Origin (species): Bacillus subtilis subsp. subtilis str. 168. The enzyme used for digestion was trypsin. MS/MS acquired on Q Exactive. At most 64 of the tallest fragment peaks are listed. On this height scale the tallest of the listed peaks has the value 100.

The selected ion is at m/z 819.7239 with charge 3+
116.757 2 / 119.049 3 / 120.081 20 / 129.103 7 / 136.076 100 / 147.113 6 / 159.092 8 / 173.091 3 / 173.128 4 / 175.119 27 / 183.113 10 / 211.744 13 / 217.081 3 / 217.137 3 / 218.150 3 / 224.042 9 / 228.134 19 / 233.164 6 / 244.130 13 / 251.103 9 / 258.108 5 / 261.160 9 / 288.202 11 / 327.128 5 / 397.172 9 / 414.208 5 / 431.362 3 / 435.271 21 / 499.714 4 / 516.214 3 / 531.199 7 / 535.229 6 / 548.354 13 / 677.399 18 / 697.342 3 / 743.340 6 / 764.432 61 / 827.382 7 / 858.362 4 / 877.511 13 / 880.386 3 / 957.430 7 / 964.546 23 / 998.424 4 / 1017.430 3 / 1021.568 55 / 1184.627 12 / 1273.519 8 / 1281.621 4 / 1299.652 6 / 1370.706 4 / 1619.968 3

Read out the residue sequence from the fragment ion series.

Since the precursor at m/z 819.7239 has charge 3+, its neutral mass is 2456.150 Da.

From the C-terminus, the y series, with water plus one proton (19.018) as its origin:
y1 175.119: +156.101 = R
y2 288.202: +113.083 = L/I
y3 435.271: +147.069 = F
y4 548.354: +113.083 = L/I
y5 677.399: +129.045 = E
y6 764.432: +87.033 = S
y7 877.511: +113.079 = L/I
y8 964.546: +87.035 = S
y9 1021.568: +57.022 = G
y10 1184.627: +163.059 = Y
y11 1299.652: +115.025 = D
y12 1370.706: +71.054 = A
Last y ion to MH+: 1086.45 = a gap, left open

Reading from the N-terminal end, the b series starts at a proton (1.007):
b2 228.134: +227.127 = a gap (could be A + R, or L/I + N, or Q + V, in either order)
b3 414.208: +186.074 = W
b? 743.340: +329.132 = a gap, left open
b? 858.362: +115.022 = D
b? 1273.519: +415.157 = a gap, left open

Given the precursor mass, the b ion at 858.362 and the y ion at 1370.706 break bonds that are 229.10 apart: a gap (could be Q + T, in either order)

These singly charged ions give only part of the sequence: (227.127 Da)W(329.132 Da)D(229.10 Da)ADYGSLSELFLR. L stands for leucine or isoleucine, which have the same mass.

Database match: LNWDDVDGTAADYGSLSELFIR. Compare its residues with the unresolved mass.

The gap of 227.127 is LN, calculated 227.127.
The gap of 329.132 is DDV, calculated 329.122.
The gap of 229.10 is GTA, calculated 229.106.
Its calculated mass is 2456.150 Da, and the precursor gives 2456.150.

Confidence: very high, 99%
Interpreted peaks: 136.076: immonium Y; 764.432: y6; 1021.568: y9; 175.119: y1; 964.546: y8; 435.271: y3; 120.081: immonium F; 228.134: b2; 677.399: y5; 877.511: y7; 548.354: y4; 244.130: internal-TAA; 1184.627: y10; 288.202: y2; 261.160: internal-LF; 159.092: immonium W; 1273.519: b12; 1299.652: y11; 233.164: internal-LF-28; 743.340: b6; 258.108: internal-AAD; 414.208: b3; 1370.706: y12; 998.424: b9-18; 858.362: b7; 217.081: internal-SE; 173.091: internal-TA